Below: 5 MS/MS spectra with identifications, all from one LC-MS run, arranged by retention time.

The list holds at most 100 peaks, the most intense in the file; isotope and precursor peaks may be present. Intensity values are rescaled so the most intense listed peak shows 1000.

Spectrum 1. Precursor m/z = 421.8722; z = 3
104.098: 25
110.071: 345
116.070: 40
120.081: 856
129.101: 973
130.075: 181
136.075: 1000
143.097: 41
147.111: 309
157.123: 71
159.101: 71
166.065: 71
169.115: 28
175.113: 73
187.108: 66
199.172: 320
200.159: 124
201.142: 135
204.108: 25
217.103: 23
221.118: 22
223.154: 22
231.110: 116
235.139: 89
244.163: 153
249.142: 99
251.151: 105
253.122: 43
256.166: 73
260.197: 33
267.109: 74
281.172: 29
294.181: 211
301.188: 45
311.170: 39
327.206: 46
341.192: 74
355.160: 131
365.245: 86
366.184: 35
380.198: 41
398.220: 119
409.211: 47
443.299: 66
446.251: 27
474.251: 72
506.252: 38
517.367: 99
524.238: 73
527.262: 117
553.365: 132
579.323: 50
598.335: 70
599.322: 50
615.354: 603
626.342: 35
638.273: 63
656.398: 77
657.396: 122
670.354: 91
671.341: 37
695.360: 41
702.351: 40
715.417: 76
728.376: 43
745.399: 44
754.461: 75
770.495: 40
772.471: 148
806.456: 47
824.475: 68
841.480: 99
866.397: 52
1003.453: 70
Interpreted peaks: 147.111 y1 +K, 294.181 y2 +F, 409.211 y3 +D, 524.238 y4 +D, 638.273 y5 +N, 866.397 y7 +EV, 1003.453 y8 +H, 398.220 b3 +FIH, 527.262 b4 +E, 626.342 b5 +V, 598.335 a5, 110.071 imm(H), 120.081 imm(F)
Suggested sequence: FIHEVNDDFK, 99%
Formula: C58H82N14O18
Explained intensity: 26%
Order taken from the database: F1-I2

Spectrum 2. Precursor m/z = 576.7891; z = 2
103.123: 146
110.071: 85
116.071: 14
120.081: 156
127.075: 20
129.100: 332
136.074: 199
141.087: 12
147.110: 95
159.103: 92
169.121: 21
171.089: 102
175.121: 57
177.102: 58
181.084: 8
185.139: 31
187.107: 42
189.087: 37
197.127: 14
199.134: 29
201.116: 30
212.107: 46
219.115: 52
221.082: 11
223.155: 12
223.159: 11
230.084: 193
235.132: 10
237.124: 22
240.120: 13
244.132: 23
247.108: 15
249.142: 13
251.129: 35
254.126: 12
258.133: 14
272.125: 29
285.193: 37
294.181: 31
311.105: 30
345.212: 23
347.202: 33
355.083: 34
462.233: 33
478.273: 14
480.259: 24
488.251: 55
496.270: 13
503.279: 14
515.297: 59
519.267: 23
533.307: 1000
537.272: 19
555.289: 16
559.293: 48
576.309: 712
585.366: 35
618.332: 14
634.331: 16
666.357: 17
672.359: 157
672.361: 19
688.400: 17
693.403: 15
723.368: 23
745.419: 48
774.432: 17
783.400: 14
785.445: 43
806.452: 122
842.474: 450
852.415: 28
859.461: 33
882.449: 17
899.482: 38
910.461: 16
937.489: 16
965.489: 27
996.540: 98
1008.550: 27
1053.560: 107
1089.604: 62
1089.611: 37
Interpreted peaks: 175.121 y1 +R, 347.202 y3 +AT, 462.233 y4 +D, 688.400 y6 +LL, 745.419 y7 +G, 842.474 y8 +P, 311.105 b2 +YM(ox), 247.108 b2-CH4SO, 136.074 imm(Y)
Suggested sequence: YM(ox)PGLLDATR, 99%
Formula: C50H81N13O16S
Explained intensity: 15%
Order taken from the database: Y1-M2, A8-T9

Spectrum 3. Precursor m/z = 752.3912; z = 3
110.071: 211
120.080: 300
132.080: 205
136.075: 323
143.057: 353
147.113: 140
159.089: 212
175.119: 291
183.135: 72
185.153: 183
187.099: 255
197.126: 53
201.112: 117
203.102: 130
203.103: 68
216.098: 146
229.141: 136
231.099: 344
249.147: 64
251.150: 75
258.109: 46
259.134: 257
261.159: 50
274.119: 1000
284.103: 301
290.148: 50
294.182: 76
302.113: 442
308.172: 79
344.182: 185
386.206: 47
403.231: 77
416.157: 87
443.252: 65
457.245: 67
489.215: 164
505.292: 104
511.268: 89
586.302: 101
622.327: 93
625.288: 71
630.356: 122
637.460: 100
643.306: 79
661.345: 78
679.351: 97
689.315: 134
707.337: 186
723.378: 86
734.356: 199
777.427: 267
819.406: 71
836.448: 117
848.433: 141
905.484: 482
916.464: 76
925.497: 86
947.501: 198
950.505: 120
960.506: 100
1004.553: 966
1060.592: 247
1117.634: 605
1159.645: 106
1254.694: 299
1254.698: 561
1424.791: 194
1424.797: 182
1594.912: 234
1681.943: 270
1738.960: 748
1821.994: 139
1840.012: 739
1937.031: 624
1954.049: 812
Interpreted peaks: 175.119 y1 +R, 290.148 y2 +D, 403.231 y3 +L, 630.356 y5 +NI, 777.427 y6 +F, 905.484 y7 +Q, 1004.553 y8 +V, 1117.634 y9 +I, 1254.694 y10 +H, 1424.797 y12 +GL, 1594.912 y14 +GL, 1681.943 y15 +S, 1738.960 y16 +G, 1840.012 y17 +T, 1954.049 y18 +N, 302.113 b2 +DW, 416.157 b3 +N, 386.206 y3-NH3, 1821.994 y17-H2O, 1937.031 y18-NH3, 284.103 b2-H2O, 274.119 a2, 216.098 internal NT, 251.150 internal LH, 308.172 internal GLH, 110.071 imm(H), 120.080 imm(F), 159.089 imm(W)
Suggested sequence: DWNTGSGLGLHIVQFNILDR, 99%
Formula: C101H155N29O30
Explained intensity: 59%
Order taken from the database: D1-W2, G7-L8, G9-L10, N16-I17

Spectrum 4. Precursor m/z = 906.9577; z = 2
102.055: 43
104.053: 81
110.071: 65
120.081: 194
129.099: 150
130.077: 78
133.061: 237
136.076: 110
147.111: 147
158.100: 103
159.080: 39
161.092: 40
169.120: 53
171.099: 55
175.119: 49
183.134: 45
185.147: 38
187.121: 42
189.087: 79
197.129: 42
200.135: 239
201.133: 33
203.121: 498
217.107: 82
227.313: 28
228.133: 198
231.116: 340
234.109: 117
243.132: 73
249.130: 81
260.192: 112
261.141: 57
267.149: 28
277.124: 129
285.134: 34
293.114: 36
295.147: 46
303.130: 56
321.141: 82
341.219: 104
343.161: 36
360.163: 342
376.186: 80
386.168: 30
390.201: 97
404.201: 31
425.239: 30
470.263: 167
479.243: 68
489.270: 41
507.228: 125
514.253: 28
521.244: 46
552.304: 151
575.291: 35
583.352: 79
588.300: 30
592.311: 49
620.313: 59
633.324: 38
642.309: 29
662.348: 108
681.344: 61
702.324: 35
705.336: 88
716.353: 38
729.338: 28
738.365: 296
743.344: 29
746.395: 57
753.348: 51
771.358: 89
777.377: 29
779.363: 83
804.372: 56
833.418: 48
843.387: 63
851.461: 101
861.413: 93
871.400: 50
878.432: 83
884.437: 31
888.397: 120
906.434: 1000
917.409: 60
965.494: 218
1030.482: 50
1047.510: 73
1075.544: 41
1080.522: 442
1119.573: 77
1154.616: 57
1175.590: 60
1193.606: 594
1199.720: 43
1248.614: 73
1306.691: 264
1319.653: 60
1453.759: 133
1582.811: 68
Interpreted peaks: 147.111 y1 +K, 552.304 y4 +YEI, 681.344 y5 +E, 738.365 y6 +G, 965.494 y8 +NL, 1080.522 y9 +D, 1193.606 y10 +L, 1306.691 y11 +L, 1453.759 y12 +F, 1582.811 y13 +E, 231.116 b2 +MV, 360.163 b3 +E, 507.228 b4 +F, 620.313 b5 +L, 1075.544 b9, 1175.590 y10-H2O, 588.300 y10-H2O++, 203.121 a2, 228.133 internal NL, 243.132 internal EI, 293.114 internal EY, 343.161 internal LDN, 376.186 internal VEF, 390.201 internal EFL, 489.270 internal VEFL, 102.055 imm(E), 104.053 imm(M), 120.081 imm(F), 136.076 imm(Y)
Suggested sequence: MVEFLLDNLGEYEIK, 99%
Formula: C83H129N17O26S
Explained intensity: 46%
Order taken from the database: M1-V2, N8-L9, Y12-I14

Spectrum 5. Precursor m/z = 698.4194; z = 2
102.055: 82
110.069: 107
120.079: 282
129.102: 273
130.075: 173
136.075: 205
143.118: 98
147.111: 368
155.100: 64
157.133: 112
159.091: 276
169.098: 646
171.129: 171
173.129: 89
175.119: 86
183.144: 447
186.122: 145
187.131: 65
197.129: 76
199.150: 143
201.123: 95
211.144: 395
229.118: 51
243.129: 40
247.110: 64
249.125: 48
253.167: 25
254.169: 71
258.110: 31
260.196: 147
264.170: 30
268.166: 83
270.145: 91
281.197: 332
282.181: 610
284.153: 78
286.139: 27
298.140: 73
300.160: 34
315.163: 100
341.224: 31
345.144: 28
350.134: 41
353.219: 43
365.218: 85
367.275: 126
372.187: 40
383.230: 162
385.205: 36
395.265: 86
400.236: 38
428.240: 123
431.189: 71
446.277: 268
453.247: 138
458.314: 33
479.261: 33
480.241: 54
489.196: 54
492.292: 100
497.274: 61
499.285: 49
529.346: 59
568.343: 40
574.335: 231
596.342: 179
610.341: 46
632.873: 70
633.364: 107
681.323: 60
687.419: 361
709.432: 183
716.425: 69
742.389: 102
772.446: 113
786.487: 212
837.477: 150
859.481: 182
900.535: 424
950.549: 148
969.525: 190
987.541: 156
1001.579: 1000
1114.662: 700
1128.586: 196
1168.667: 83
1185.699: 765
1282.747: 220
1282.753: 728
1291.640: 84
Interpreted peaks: 147.111 y1 +K, 260.196 y2 +L, 446.277 y3 +W, 574.335 y4 +Q, 687.419 y5 +L, 786.487 y6 +V, 900.535 y7 +N, 1001.579 y8 +T, 1114.662 y9 +L, 1185.699 y10 +A, 1282.753 y11 +P, 211.144 b2 +LP, 282.181 b3 +A, 395.265 b4 +L, 129.102 y1-H2O, 492.292 y8-H2O++, 1168.667 y10-NH3, 632.873 y11-H2O++, 633.364 y11-NH3++, 264.170 b3-H2O, 169.098 internal PA, 383.230 internal PALT, 497.274 internal PALTN, 596.342 internal PALTNV, 159.091 imm(W)
Suggested sequence: LPALTNVLQWLK, 99%
Formula: C67H110N16O16
Explained intensity: 56%
Order taken from the database: none

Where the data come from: Digestion enzyme: trypsin.